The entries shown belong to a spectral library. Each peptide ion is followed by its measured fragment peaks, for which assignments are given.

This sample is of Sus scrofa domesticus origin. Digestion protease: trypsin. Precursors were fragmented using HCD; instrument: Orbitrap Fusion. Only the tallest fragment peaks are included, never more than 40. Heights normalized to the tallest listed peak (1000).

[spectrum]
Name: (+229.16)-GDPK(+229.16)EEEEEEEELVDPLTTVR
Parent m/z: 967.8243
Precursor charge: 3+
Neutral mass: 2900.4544
# m/z  intensity  Ion
110.071  59
149.551  56
149.561  89
149.572  43
175.118  119  y1
230.170  307  tag ion
315.258  43
330.233  48
343.254  83
376.275  110
402.218  535  b2
476.216  38
493.289  39  b5++
557.811  44  b6++
560.287  49
622.331  85  b7++
642.393  59
669.399  40
685.407  73
686.419  1000  y6
686.853  74  b8++
751.374  127  b9++
790.395  47
800.471  39
801.446  48  y7
815.894  110  b10++
816.396  132  b10++ isotope
880.417  130  b11++
900.514  42  y8
935.547  82
936.046  137
944.938  292  b12++
953.482  39
999.564  44
1001.482  76  b13++
1051.015  48  b14++
1108.526  162  b15++
1250.626  70  y19++
1251.127  118  y19++ isotope
1365.644  39
Chance of being right: 99%

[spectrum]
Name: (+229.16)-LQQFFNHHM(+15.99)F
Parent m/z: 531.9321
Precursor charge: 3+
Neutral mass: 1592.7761
# m/z  intensity  Ion
101.071  106  Imm-Q
110.071  577  Imm-H
120.081  1000  Imm-F
136.076  67
166.086  46  y1
173.489  99
173.498  82
221.103  91
230.170  542  tag ion
231.113  73
247.130  50  internal HH-CO
248.181  162
249.123  92  y2-CH4SO
252.109  77  internal NH
275.125  72  internal HH
315.259  129  a1
343.254  517  b1
360.281  189
365.239  71
371.157  56
376.275  339
386.182  111  y3-CH4SO
389.168  51  internal NHH
399.177  57  internal FNH
443.318  66  a2
450.180  77  y3
471.312  559  b2
488.339  206
489.357  88
508.241  55
513.359  46
571.376  129  a3
599.371  411  b3
602.299  58
701.414  45
718.444  52  a4
729.402  108
741.469  63
746.438  113  b4
1007.547  73  b6
Chance of being right: 98%

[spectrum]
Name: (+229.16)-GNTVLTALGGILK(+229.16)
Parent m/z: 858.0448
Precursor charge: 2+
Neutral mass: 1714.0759
# m/z  intensity  Ion
110.071  72
120.081  123
173.493  370
175.119  97
188.159  77
230.170  1000  tag ion
248.181  217
343.254  74
373.240  75  a2
376.276  880  y1
401.235  142  b2
474.287  157  a3
489.360  487  y2
502.282  391  b3
573.355  187  a4
601.350  478  b4
602.444  161  y3
659.464  128  y4
675.052  95
714.434  373  b5
716.486  455  y5
797.471  104  b6-H2O
815.481  248  b6
829.570  248  y6
836.030  79
849.038  84  parent-H2O++
849.536  148  parent-NH3++
868.508  93  b7-H2O
886.519  316  b7
900.607  194  y7
956.523  116
999.602  223  b8
1001.654  254  y8
1011.570  74
1056.621  81  b9
1113.644  161  b10
1114.739  183  y9
1226.727  81  b11
1557.955  93
1559.958  74
Chance of being right: 99%

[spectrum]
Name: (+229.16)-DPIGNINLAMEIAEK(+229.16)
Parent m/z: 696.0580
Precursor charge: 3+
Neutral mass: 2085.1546
# m/z  intensity  Ion
120.081  492
173.496  146
228.134  107  internal NI
229.082  151
230.170  673  tag ion
248.181  191
340.132  110
345.197  154  b1
358.143  167
376.275  1000  y1
420.245  121
422.242  131
441.770  106
471.227  119
473.328  171
475.343  147
489.359  210
505.318  328  y2
529.335  195
533.808  256
555.333  237  b3
576.354  489  y3
612.355  106  b4
618.376  132
631.323  172
670.911  110
689.437  191  y4
701.437  296
721.432  98
726.397  556  b5
735.433  407
791.974  113
802.485  157
803.487  213
818.479  106  y5
839.482  158  b6
881.528  109
882.530  111
949.517  101  y6
953.521  340  b7
Chance of being right: 99%